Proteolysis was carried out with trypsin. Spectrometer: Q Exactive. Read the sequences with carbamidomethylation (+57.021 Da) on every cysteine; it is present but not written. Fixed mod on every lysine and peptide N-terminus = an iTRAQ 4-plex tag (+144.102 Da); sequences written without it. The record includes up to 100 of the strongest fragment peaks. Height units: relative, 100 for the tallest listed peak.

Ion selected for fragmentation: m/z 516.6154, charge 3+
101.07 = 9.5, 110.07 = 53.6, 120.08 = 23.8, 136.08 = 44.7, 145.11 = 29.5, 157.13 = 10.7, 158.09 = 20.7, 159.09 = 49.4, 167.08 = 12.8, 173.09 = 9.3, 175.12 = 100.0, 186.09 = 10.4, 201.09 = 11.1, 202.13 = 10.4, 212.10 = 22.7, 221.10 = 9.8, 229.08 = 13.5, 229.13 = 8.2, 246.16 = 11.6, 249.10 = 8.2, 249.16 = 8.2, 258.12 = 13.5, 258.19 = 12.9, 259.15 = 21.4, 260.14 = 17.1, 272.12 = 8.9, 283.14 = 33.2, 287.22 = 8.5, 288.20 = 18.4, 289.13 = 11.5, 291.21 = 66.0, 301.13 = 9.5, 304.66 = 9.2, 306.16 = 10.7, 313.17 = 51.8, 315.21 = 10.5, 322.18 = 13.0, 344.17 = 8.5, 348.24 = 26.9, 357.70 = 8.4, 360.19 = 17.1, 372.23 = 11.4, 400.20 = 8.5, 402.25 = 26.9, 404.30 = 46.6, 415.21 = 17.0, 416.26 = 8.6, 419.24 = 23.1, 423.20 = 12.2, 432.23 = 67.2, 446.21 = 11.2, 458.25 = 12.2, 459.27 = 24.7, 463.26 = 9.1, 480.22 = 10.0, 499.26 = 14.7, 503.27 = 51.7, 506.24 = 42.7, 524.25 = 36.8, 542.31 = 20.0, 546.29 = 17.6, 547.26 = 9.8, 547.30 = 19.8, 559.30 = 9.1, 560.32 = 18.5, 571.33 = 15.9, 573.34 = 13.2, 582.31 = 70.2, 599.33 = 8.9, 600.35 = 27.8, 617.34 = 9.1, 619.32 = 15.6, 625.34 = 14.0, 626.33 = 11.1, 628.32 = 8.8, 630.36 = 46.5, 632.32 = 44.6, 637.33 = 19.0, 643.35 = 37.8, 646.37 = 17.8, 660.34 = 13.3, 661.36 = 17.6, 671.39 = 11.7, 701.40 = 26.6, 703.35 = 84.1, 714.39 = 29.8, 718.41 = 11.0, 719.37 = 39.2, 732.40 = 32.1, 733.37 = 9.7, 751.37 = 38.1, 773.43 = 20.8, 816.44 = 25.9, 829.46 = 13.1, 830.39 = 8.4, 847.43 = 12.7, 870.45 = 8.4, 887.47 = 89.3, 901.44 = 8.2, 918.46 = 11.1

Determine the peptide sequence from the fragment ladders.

The precursor has m/z 516.6154 and charge 3+, which gives a neutral mass of 1546.824 Da.

Stepping through the y ions from the C-terminus, beginning from water plus a proton (19.018):
y1 175.12: +156.10 = R
y2 246.16: +71.04 = A
y3 432.23: +186.07 = W
y4 503.27: +71.04 = A
y5 632.32: +129.05 = E
y6 703.35: +71.03 = A
y7 816.44: +113.09 = L/I
y8 887.47: +71.03 = A
MH+ minus the last y ion: 660.36 = a gap (residues unknown)

b ladder (N-terminus first), start = proton (1.007):
b1 258.19: +257.18 = L/I with the terminal +144.10
b3 459.27: +201.08 = a gap consistent with N + S
b4 560.32: +101.05 = T
b5 661.36: +101.04 = T
b6 732.40: +71.04 = A

Combined: L<201.08>TTALAEAWAR. These steps give only the mass of each gap. Leu and Ile weigh the same, so both are written L.

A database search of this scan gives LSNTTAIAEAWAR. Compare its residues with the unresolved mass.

SN accounts for the 201.08 gap (calc. 201.075).
The peptide's calculated mass is 1546.823 Da.

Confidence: confident
Fragment ions: 175.12 is y1+; 246.16 is y2+; 432.23 is y3+; 503.27 is y4+; 632.32 is y5+; 703.35 is y6+; 816.44 is y7+; 887.47 is y8+; 258.19 is b1+; 459.27 is b3+; 560.32 is b4+; 661.36 is b5+; 732.40 is b6+; 158.09 is y1-NH3+; 229.13 is y2-NH3+; 415.21 is y3-NH3+; 870.45 is y8-NH3+; 542.31 is b4-H2O+; 643.35 is b5-H2O+; 714.39 is b6-H2O+; 272.12 is int AEA; 159.09 is imm(W); 145.11 is intact tag